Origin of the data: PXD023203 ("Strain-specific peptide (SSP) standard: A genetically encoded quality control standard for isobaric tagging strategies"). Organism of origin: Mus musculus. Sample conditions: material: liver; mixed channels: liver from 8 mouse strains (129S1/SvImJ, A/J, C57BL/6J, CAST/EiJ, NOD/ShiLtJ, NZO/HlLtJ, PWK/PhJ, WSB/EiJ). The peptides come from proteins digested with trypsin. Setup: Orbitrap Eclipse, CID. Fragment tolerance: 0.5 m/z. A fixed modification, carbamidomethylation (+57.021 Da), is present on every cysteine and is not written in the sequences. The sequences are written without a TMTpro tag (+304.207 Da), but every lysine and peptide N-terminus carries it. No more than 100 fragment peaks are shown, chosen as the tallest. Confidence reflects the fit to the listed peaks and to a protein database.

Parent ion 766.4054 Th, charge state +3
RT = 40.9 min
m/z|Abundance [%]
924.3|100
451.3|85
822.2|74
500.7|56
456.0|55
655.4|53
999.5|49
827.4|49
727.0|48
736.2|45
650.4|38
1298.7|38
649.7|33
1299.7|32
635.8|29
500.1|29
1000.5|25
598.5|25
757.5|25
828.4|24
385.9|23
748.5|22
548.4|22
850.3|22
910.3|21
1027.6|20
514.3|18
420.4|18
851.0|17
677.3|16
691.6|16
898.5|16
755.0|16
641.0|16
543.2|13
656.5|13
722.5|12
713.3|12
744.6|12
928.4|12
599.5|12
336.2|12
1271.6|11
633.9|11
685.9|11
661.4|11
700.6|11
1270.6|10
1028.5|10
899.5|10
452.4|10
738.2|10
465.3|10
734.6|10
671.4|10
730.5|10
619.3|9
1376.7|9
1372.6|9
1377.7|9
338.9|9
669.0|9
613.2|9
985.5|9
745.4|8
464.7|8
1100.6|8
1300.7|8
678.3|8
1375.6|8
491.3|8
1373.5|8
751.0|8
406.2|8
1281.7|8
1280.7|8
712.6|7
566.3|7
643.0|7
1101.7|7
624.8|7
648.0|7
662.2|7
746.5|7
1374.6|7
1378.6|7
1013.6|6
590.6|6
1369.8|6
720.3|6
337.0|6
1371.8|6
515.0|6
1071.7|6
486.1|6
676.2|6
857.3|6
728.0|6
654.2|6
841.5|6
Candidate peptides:
1) THQVSAAPTS[+27.9949]SAGDGFK (about even)
2) THQVSAAPTSS[+27.9949]AGDGFK (less likely)
3) THQVSAAPT[+27.9949]SSAGDGFK (less likely)
The doubt is over which residue is modified.
From protein: Sterol carrier protein 2 (Scp2, P32020); Position in protein: 416-432; Organism: Mus musculus; Precursor neutral mass: 2296.194 Da
Marked peaks (top candidate):
924.3,b16++
451.3,y1
822.2,b14++
500.7,b7++
655.4,y3
999.5,b7
827.4,y5
727.0,b12-H2O++
736.2,b12++
1298.7,y10
649.7,y10++
1299.7,y10 isotope
1000.5,b7 isotope
598.5,y2
828.4,y5 isotope
385.9,b4++ or y4++
850.3,b15++
898.5,y6
656.5,y3 isotope
928.4,b6
336.2,b3++
700.6,b11++
899.5,y6 isotope
452.4,y1 isotope
671.4,b3
985.5,y7
1100.6,y8
406.2,b1
1281.7,y10-NH3
1280.7,y10-H2O
1101.7,y8 isotope
648.0,b10-H2O++
1369.8,y11
841.5,b15-H2O++